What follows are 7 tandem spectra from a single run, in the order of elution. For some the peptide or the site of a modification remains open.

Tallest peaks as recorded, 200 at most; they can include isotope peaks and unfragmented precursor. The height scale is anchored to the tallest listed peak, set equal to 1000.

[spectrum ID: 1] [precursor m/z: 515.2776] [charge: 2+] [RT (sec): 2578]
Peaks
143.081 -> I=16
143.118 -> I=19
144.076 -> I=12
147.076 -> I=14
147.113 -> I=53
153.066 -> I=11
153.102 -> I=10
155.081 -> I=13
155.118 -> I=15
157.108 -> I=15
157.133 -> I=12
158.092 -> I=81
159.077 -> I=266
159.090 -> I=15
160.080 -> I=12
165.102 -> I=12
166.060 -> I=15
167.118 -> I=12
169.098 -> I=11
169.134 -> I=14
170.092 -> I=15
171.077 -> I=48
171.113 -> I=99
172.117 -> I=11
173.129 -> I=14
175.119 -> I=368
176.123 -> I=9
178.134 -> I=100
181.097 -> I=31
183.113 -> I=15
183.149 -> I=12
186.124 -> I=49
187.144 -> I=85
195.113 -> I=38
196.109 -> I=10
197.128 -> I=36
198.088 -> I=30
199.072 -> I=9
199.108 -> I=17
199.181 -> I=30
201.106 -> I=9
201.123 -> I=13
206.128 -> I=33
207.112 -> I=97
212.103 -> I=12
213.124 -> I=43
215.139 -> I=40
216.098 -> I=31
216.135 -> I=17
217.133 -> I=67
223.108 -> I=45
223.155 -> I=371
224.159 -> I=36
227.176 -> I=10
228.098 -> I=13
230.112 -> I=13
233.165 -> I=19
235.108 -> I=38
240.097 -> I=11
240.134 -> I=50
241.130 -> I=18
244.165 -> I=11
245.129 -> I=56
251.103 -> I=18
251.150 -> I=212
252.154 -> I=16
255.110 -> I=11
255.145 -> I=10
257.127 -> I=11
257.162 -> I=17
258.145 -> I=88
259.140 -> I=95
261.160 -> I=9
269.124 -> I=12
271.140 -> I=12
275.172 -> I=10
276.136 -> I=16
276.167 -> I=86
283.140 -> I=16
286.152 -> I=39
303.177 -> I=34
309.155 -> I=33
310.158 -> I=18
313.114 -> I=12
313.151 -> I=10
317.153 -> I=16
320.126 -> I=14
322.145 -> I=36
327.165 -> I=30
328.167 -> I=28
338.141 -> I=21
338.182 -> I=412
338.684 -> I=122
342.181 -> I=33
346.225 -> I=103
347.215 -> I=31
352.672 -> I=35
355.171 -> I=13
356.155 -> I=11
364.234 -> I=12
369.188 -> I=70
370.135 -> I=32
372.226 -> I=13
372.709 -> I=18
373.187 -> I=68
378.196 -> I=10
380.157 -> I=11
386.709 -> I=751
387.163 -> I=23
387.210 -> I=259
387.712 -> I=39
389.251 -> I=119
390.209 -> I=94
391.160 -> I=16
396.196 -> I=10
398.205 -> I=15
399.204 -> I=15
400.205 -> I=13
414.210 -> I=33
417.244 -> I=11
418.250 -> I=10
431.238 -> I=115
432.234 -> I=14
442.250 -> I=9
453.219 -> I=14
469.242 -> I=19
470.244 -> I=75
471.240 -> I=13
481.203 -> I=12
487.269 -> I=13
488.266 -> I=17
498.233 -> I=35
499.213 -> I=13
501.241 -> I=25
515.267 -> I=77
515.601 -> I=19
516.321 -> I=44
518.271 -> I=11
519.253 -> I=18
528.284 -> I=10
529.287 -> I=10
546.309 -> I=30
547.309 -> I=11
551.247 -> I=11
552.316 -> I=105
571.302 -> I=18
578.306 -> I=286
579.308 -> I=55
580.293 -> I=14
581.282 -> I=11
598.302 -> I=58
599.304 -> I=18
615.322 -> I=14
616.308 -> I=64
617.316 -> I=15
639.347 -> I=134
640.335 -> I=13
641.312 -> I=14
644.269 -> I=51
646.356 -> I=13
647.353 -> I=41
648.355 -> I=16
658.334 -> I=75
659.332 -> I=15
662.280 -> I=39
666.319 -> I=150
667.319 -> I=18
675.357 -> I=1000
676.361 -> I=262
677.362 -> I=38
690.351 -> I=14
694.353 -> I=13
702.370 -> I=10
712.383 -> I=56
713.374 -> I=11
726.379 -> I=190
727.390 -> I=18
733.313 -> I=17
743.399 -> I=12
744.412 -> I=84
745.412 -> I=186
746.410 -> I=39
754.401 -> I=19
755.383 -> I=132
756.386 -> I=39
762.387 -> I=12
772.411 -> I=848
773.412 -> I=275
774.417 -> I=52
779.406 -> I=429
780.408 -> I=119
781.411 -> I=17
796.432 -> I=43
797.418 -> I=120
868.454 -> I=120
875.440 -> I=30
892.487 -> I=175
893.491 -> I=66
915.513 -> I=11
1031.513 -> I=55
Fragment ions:
ion	m/z
y1-H2O	157.108
y1-NH3	158.092
b2	159.077
b2 iso1	160.080
internal PP-CO	167.118
internal VP-CO	169.134
y1	175.119
y1 iso1	176.123
internal PP	195.113
internal VP	197.128
internal PF-CO	217.133
b3-H2O	240.134
internal PF	245.129
internal QQ	257.127
b3	258.145
internal FQ	276.136
y2-NH3	286.152
y2	303.177
y5^2+	338.182
y5^2+ iso1	338.684
internal PPF	342.181
internal PFQ	373.187
y6-NH3^2+	378.196
y6^2+	386.709
y6^2+ iso1	387.210
y6^2+ iso2	387.712
y3-NH3	414.210
y3	431.238
y4	578.306
y4 iso1	579.308
internal PPFQQ	598.302
internal PPFQQ iso1	599.304
y5-NH3	658.334
y5-NH3 iso1	659.332
y5	675.357
y5 iso1	676.361
y5 iso2	677.362
y6-NH3	755.383
y6-NH3 iso1	756.386
y6	772.411
y6 iso1	773.412
y6 iso2	774.417
Peptide candidates: {"TGVPPFQQR": "near certain"}
Mods: none | Elemental formula: C46H72N14O13 | Intensity explained: 50% | Order taken from the database: T1-G2
Probable second peptide in the scan: QSNGKYAASSYLTR (3+, m/z 515.93): b2 216.098, y2 276.167, b4 387.163, y3 389.251, y4 552.316, y5 639.347, y6 726.379, y7 797.418, y8 868.454, y9 1031.513

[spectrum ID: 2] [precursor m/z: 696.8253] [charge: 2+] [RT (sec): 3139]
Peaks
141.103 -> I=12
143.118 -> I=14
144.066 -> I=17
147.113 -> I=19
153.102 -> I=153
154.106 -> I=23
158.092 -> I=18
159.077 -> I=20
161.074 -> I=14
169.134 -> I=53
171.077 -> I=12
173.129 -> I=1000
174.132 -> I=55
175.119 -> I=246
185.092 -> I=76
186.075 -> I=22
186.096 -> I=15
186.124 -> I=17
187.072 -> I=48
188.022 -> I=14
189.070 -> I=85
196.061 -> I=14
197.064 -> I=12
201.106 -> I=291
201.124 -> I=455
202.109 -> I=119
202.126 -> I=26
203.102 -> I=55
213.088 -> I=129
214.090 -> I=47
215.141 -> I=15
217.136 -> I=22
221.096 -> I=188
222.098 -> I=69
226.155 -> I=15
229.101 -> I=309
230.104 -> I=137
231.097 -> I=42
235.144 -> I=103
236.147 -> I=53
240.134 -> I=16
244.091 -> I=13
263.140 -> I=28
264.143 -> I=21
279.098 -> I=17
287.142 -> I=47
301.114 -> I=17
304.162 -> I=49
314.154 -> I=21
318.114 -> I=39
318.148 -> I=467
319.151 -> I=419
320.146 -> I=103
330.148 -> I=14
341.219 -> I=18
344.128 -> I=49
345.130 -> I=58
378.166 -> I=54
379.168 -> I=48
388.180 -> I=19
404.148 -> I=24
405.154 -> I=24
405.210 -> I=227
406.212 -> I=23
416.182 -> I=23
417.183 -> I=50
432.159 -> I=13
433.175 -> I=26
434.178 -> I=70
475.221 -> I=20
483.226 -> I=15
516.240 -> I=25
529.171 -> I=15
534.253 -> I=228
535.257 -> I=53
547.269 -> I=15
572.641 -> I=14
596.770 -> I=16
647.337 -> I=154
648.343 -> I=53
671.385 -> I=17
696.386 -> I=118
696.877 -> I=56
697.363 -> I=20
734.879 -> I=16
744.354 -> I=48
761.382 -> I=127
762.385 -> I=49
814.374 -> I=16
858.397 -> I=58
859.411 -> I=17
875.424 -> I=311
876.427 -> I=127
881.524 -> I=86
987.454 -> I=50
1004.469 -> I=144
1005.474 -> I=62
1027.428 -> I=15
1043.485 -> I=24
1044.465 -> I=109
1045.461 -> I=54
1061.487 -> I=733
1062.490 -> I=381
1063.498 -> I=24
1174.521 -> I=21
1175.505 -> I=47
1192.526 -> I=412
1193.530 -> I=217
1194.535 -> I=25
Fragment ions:
ion	m/z
y1-NH3	158.092
internal GE-CO	159.077
internal MG-CO	161.074
a2	173.129
a2 iso1	174.132
y1	175.119
internal GE	187.072
internal MG	189.070
b2	201.124
b2 iso1	202.126
internal ET-CO	203.102
internal ET-H2O	213.088
internal ET-H2O iso1	214.090
internal ET	231.097
internal EN	244.091
internal GEN	301.114
y2	304.162
b3-H2O	314.154
internal MGE	318.114
y3-NH3	388.180
y3	405.210
y3 iso1	406.212
internal MGEN	432.159
y4-H2O	516.240
y4	534.253
y4 iso1	535.257
y10^2+	596.770
y5	647.337
y5 iso1	648.343
y6-NH3	744.354
y6	761.382
y6 iso1	762.385
y7-NH3	858.397
y7	875.424
y7 iso1	876.427
y8	1004.469
y8 iso1	1005.474
y9-H2O	1043.485
y9-NH3	1044.465
y9-NH3 iso1	1045.461
y9	1061.487
y9 iso1	1062.490
y9 iso2	1063.498
y10-H2O	1174.521
y10-NH3	1175.505
y10	1192.526
y10 iso1	1193.530
y10 iso2	1194.535
Peptide candidates: {"SLMGENNLETER": "near certain"}
Mods: none | Elemental formula: C55H93N17O23S | Intensity explained: 61% | Order taken from the database: S1-L2

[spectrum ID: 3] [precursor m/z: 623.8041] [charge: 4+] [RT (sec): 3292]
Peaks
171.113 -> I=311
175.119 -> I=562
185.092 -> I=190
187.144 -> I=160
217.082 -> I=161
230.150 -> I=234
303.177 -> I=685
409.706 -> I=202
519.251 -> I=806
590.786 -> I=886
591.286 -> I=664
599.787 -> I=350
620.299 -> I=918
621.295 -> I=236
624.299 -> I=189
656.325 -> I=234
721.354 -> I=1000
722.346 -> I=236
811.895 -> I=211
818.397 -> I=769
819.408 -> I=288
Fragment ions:
ion	m/z
y1	175.119
internal SP	185.092
internal SE	217.082
internal TK	230.150
y2	303.177
y7^2+	409.706
y4	519.251
b11-H2O^2+	590.786
b11-H2O^2+ iso1	591.286
b11^2+	599.787
y5	620.299
b12^2+	656.325
y7	818.397
Peptide candidates: {"ETKLTSESHANIFESPTTSEQR": "very likely"}
Mods: none | Elemental formula: C104H166N30O41 | Intensity explained: 72% | Order taken from the database: E1-N11, F13-S15, P16-T17, S19-E20

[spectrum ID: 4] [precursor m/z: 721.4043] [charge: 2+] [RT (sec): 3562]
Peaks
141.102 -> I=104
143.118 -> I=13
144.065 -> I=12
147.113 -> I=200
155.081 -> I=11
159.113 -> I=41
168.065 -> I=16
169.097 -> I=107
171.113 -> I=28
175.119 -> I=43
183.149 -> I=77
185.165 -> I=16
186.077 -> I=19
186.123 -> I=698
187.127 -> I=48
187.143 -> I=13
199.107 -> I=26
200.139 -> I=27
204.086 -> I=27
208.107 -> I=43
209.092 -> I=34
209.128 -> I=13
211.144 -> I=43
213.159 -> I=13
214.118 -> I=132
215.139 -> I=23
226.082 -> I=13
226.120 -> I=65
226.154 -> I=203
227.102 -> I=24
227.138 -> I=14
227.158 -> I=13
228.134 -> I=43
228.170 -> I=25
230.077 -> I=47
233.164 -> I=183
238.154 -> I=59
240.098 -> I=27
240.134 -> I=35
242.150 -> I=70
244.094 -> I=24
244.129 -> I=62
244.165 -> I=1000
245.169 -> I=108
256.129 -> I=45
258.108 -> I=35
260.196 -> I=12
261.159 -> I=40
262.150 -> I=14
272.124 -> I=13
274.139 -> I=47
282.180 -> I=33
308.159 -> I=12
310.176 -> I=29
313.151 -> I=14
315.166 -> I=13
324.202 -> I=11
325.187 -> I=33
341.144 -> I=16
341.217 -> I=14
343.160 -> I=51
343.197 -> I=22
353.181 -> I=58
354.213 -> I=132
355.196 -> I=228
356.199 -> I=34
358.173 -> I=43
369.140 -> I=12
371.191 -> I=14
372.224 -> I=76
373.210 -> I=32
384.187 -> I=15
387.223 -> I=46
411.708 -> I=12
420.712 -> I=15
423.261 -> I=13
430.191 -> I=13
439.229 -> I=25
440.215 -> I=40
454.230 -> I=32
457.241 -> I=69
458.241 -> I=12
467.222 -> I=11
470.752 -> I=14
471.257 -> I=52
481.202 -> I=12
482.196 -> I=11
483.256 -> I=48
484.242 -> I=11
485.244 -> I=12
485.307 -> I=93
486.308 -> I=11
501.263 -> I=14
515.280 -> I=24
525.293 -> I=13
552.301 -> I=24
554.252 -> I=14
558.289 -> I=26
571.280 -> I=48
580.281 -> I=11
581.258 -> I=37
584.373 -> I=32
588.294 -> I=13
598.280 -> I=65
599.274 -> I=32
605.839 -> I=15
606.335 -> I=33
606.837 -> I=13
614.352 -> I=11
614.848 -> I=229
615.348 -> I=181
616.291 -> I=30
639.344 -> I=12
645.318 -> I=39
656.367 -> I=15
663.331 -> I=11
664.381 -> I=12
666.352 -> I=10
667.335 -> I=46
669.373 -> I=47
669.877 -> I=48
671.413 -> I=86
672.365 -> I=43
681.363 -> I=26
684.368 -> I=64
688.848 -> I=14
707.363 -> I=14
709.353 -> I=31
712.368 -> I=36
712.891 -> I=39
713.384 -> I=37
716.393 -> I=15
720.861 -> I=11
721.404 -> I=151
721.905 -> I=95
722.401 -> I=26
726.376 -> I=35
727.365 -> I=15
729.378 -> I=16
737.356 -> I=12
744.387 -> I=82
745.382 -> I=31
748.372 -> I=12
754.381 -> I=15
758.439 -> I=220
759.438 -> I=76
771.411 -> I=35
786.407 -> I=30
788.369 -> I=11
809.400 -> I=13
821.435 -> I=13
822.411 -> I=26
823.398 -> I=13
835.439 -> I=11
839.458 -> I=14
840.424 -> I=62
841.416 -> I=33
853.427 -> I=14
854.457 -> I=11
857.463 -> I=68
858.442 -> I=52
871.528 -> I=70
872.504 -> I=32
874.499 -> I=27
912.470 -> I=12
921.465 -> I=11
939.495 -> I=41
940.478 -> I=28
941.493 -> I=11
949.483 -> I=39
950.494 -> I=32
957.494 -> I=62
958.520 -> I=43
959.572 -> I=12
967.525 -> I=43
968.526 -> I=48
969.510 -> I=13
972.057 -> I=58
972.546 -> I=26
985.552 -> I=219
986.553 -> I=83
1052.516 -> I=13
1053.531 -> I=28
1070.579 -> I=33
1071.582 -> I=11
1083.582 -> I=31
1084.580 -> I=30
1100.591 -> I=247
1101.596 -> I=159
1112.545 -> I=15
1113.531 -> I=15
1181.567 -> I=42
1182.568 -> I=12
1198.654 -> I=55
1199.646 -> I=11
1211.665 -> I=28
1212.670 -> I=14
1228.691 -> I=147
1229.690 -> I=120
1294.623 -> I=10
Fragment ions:
ion	m/z
y1	147.113
internal VL-CO	185.165
a2	186.123
a2 iso1	187.127
internal NL-CO	200.139
internal VL	213.159
b2	214.118
internal QP	226.120
y2-H2O	226.154
y2-NH3	227.138
y2-H2O iso1	227.158
internal NL	228.134
internal VK	228.170
internal DN	230.077
internal LQ	242.150
internal KD	244.129
y2	244.165
y2 iso1	245.169
internal SSV-H2O	256.129
internal SSV	274.139
internal NLS	315.166
b3-H2O	324.202
b3-NH3	325.187
internal VLQ	341.217
internal DNL	343.160
internal VKD	343.197
y3-H2O	354.213
y3-NH3	355.196
y3-NH3 iso1	356.199
internal KDN	358.173
y3	372.224
internal LSSV	387.223
b8-H2O^2+	420.712
internal DNLS	430.191
b4-H2O	439.229
b4-NH3	440.215
b4	457.241
b4 iso1	458.241
internal KDNL	471.257
y4	485.307
y4 iso1	486.308
b5-NH3	554.252
b5	571.280
y5	584.373
y11-H2O^2+	605.839
y11-NH3^2+	606.335
y11-NH3^2+ iso1	606.837
y11^2+	614.848
y11^2+ iso1	615.348
b12-H2O^2+	639.344
a6	656.367
y12^2+	664.381
b6-H2O	666.352
b6-NH3	667.335
y6	671.413
b6	684.368
prec-NH3^2+	712.891
prec^2+	721.404
prec^2+ iso1	721.905
prec^2+ iso2	722.401
b7-NH3	754.381
y7	758.439
y7 iso1	759.438
b8-H2O	840.424
b8-NH3	841.416
b8	858.442
y8	871.528
b9-H2O	939.495
b9-NH3	940.478
b9	957.494
y9-NH3	968.526
y9	985.552
y9 iso1	986.553
b10	1070.579
b10 iso1	1071.582
y10-NH3	1083.582
y10-NH3 iso1	1084.580
y10	1100.591
y10 iso1	1101.596
b11	1198.654
y11-NH3	1211.665
y11-NH3 iso1	1212.670
y11	1228.691
y11 iso1	1229.690
Peptide candidates: {"NVKDNLSSVLQPK": "near certain"}
Mods: none | Elemental formula: C62H108N18O21 | Intensity explained: 68% | Order taken from the database: none

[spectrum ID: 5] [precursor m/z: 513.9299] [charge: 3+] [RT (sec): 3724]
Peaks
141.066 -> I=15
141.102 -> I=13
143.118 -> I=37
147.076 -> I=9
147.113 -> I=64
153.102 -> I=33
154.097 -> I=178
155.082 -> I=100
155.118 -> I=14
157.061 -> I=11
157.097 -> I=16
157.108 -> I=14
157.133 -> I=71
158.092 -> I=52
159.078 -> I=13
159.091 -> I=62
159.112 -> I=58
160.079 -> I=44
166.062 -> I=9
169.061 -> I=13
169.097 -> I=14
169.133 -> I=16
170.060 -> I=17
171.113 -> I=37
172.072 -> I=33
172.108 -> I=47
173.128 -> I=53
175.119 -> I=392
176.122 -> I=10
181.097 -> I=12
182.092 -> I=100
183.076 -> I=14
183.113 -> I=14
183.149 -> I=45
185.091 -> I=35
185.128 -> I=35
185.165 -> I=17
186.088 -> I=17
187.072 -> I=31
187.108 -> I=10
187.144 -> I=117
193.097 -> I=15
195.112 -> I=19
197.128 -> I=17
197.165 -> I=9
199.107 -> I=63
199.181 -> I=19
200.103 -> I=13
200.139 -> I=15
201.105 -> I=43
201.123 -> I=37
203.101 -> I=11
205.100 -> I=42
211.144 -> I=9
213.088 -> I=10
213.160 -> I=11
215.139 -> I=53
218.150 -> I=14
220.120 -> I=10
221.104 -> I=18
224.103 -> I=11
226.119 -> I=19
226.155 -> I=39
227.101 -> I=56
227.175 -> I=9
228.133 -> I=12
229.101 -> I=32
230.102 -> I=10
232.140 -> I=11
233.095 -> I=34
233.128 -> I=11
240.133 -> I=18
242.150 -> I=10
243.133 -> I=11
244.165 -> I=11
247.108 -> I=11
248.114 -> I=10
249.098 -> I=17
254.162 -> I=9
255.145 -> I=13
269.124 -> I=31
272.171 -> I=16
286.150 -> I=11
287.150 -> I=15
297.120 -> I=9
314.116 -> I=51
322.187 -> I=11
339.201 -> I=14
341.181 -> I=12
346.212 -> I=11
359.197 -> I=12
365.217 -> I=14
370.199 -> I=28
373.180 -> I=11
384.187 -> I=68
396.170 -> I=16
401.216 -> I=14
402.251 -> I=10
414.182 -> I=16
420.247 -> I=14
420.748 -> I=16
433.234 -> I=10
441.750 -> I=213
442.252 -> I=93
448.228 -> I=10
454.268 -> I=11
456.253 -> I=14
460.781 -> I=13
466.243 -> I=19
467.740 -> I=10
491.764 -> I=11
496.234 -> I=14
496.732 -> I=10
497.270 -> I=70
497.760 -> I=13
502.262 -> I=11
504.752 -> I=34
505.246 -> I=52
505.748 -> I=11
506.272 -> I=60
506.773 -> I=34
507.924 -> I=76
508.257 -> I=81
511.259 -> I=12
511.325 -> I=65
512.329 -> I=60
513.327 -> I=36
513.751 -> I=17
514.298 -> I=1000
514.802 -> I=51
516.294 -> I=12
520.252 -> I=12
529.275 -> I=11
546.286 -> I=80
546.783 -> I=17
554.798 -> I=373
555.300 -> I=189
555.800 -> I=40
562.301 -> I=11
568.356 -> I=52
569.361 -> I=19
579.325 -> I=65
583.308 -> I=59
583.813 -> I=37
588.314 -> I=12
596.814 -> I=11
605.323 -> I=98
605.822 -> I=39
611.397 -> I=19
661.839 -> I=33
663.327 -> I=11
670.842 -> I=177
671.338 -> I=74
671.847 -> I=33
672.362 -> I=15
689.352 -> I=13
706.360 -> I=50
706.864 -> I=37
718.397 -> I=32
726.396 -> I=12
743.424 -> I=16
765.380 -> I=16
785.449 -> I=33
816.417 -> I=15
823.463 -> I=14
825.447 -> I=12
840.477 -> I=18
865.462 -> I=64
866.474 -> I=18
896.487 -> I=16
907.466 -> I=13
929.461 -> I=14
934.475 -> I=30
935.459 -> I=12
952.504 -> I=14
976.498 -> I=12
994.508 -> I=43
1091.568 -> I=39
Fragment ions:
ion	m/z
y1-H2O	157.108
y1-NH3	158.092
internal TP-CO	171.113
a2	172.108
y1	175.119
y1 iso1	176.122
internal TP-H2O	181.097
b2-H2O	182.092
b2-NH3	183.076
internal TP	199.107
b2	200.103
internal MT-CO	205.100
internal PE	227.101
internal MT	233.095
y2-NH3	286.150
b3-NH3	314.116
b4-H2O	414.182
y6-NH3^2+	433.234
y6^2+	441.750
y6^2+ iso1	442.252
y3-H2O	448.228
y3	466.243
y7-H2O^2+	497.270
y7-NH3^2+	497.760
y7^2+	506.272
y7^2+ iso1	506.773
prec-H2O^3+	507.924
prec-NH3^3+	508.257
y8-NH3^2+	546.286
y8-NH3^2+ iso1	546.783
y8^2+	554.798
y8^2+ iso1	555.300
y8^2+ iso2	555.800
y4-NH3	562.301
y4	579.325
y9-NH3^2+	596.814
y9^2+	605.323
y9^2+ iso1	605.822
y10-H2O^2+	661.839
y10^2+	670.842
y10^2+ iso1	671.338
y11^2+	706.360
y11^2+ iso1	706.864
y5-NH3	718.397
y6-NH3	865.462
y7-NH3	994.508
y8-NH3	1091.568
Peptide candidates: {"QAMTPEFRLYQR": "near certain"}
Mods: none | Elemental formula: C68H106N20O19S | Intensity explained: 43% | Order taken from the database: F7-R8, Y10-Q11

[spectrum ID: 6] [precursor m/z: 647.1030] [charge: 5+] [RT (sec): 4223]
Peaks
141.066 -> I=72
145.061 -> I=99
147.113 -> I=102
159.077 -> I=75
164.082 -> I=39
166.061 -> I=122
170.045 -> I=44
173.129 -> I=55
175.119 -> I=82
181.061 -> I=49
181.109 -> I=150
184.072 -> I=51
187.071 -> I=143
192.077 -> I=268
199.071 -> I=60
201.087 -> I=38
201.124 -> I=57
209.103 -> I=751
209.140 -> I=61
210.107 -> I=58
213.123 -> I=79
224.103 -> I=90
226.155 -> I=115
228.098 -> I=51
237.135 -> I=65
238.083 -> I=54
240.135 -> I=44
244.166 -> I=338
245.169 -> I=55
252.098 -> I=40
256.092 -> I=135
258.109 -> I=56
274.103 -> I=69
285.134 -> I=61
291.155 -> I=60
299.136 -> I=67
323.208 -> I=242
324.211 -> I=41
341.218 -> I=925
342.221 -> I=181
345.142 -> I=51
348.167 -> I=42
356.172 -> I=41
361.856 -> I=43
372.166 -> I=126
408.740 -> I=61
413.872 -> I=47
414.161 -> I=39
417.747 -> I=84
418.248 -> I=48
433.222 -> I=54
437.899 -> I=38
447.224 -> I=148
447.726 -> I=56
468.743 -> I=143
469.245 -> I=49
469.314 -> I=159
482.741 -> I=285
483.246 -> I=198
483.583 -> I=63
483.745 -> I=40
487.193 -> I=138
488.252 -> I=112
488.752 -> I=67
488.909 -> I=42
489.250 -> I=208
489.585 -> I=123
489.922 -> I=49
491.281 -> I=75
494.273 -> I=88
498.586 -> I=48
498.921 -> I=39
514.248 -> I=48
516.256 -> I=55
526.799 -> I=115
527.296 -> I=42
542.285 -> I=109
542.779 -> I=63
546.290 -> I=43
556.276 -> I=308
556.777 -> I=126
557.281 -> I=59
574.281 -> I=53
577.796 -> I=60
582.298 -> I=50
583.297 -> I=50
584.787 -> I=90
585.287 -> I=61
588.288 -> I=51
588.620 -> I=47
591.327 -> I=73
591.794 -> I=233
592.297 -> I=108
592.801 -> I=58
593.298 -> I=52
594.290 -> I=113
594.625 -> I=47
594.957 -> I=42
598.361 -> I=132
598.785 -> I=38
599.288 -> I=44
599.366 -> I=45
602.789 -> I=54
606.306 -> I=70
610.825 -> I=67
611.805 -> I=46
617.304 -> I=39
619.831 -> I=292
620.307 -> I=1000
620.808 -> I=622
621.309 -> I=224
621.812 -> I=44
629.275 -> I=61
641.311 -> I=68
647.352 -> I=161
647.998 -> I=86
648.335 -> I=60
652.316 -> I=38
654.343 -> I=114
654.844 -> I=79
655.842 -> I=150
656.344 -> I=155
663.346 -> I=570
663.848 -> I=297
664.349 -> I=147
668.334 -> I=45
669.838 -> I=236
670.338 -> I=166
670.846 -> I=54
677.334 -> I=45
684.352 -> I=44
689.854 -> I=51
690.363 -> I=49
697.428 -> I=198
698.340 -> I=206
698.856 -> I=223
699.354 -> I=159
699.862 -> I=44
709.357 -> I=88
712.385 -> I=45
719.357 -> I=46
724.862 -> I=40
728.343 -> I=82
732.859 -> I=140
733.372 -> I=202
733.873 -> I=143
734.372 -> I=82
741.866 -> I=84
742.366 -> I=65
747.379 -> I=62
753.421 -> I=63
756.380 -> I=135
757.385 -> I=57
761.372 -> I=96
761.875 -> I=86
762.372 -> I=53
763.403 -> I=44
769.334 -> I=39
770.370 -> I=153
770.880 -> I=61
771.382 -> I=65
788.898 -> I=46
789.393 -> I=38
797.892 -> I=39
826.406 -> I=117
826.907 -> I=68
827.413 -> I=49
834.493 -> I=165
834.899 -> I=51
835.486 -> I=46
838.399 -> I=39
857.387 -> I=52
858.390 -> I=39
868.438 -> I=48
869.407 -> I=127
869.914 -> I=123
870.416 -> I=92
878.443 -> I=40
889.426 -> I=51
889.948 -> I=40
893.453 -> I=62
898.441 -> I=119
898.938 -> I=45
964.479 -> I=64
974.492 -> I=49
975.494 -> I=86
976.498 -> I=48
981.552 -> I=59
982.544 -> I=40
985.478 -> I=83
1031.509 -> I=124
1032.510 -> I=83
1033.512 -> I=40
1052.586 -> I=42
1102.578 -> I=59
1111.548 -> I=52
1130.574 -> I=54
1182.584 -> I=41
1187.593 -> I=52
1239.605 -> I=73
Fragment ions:
ion	m/z
y1	175.119
a3	345.142
y5	447.224
b12-NH3^2+	602.789
y15^2+	641.311
b13-NH3^2+	652.316
y11	889.426
Peptide candidates: {"DQEAKPSPEPAAVSRGSGGEPGTHGGGAEAGASGR": "toss-up"}

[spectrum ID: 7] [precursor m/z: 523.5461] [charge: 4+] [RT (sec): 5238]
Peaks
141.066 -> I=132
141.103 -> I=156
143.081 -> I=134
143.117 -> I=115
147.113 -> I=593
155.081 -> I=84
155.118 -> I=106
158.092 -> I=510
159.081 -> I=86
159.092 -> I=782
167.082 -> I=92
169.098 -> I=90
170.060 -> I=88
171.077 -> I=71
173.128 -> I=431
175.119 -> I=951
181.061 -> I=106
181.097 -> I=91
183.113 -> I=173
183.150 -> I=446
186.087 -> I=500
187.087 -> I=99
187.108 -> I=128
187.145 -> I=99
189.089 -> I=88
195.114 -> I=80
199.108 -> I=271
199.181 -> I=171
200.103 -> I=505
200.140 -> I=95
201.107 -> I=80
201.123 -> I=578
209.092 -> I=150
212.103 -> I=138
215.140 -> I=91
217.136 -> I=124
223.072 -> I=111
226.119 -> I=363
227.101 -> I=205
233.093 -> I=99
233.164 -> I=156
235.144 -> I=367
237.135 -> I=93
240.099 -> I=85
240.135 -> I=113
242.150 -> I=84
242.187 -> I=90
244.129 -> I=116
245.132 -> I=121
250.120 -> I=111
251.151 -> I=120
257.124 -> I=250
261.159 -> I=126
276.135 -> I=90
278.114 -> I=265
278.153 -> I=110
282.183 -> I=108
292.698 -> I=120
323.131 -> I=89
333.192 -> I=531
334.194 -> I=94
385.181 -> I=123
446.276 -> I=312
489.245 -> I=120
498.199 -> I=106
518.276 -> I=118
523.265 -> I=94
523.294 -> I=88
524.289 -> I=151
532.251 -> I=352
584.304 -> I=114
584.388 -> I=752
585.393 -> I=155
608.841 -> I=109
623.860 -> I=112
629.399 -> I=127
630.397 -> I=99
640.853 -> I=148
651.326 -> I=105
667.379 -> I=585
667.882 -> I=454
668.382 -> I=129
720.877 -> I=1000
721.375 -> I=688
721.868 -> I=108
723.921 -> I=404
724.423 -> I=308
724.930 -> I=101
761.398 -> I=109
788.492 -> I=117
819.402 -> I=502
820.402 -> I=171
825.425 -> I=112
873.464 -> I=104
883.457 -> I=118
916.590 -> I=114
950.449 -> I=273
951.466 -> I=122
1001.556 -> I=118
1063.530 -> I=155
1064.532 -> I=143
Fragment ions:
ion	m/z
y1	147.113
a2	158.092
imm(W)	159.092
b2	186.087
b3-NH3	240.099
b3	257.124
y2	333.192
y2 iso1	334.194
b4	385.181
y3	446.276
b5	532.251
y10^2+	623.860
y11^2+	667.379
y11^2+ iso1	667.882
y11^2+ iso2	668.382
y12^2+	723.921
y12^2+ iso1	724.423
y12^2+ iso2	724.930
y6	788.492
y7	916.590
Peptide candidates: {"NAAQFLLSTNDKTIKLWK": "near certain"}
Mods: none | Elemental formula: C96H155N25O27 | Intensity explained: 30% | Order taken from the database: N1-A2, T9-D11, T13-K15

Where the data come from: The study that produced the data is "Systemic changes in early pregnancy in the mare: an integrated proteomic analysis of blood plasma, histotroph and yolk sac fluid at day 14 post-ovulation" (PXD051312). Sample species: Equus caballus. Proteolysis: trypsin. Tandem mass spectra were obtained by HCD.